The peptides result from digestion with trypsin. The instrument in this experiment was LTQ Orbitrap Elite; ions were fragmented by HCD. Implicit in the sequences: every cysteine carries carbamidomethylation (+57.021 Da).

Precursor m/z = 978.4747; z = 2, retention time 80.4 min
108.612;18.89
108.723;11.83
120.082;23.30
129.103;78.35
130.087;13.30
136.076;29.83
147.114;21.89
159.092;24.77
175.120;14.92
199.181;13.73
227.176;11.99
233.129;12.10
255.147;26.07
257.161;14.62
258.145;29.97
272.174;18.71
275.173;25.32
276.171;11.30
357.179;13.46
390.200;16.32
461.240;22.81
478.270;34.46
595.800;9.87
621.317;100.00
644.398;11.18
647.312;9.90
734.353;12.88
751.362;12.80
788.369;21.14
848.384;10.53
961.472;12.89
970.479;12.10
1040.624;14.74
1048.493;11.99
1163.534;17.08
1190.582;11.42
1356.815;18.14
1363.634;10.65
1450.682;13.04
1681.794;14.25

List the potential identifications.
KFTESTVDSLNSWADQK - confident

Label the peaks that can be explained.
y1+ 147.114
y2+ 275.173
y3+ 390.200
y4+ 461.240
y5+ 647.312
y6+ 734.353
y7+ 848.384
y8+ 961.472
y9+ 1048.493
y10+ 1163.534
y12+ 1363.634
y13+ 1450.682
b2+ 276.171
b15+ 1681.794
y1-H2O+ 129.103
y1-NH3+ 130.087
y2-H2O+ 257.161
y2-NH3+ 258.145
imm F 120.082
imm W 159.092

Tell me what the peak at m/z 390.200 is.
The signal at m/z 390.200 is annotated y3+: the last 3 residues (DQK), charge 1+.

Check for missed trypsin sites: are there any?
It contains 1, located after K1.

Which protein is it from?
MICOS complex subunit (CAALFM_C105490CA, Q5A2C6), residues 88 to 104.